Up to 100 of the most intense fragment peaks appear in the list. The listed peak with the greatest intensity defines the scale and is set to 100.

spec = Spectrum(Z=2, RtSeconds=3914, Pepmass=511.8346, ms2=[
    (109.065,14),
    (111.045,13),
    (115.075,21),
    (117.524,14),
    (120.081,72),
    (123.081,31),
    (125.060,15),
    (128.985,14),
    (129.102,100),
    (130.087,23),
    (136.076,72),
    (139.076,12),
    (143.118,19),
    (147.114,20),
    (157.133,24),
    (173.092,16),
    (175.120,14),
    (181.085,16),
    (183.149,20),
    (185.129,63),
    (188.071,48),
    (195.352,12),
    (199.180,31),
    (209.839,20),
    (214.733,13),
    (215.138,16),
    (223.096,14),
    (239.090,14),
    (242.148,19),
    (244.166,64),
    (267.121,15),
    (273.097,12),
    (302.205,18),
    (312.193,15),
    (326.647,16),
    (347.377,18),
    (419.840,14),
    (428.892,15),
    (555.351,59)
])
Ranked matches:
1. LAVALPITPK (90%)
Monoisotopic mass: 1021.6536 Da; Precursor mass error: +1.1 ppm; Cleavages seen: 4 of 9; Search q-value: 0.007; From protein: DUF1279 domain-containing protein (PTTT1_LOCUS33215, A0A8J9T9H1); Location: 303-312; Organism: Phaeodactylum tricornutum; Observed mass: 1021.655 Da
Peak labels:
129.102  y1-H2O
130.087  y1-NH3
147.114  y1
157.133  a2
185.129  b2
242.148  int AVA
244.166  y2
312.193  int PIT
555.351  y5

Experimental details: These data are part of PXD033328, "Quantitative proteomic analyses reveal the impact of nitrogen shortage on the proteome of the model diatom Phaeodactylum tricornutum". The sample material stems from Phaeodactylum tricornutum. Sample details: strain: Pt1 CCMP2561; material: cells; time: 7 days. Digestion enzyme: trypsin. Instrument: Q Exactive HF (fragmentation by HCD).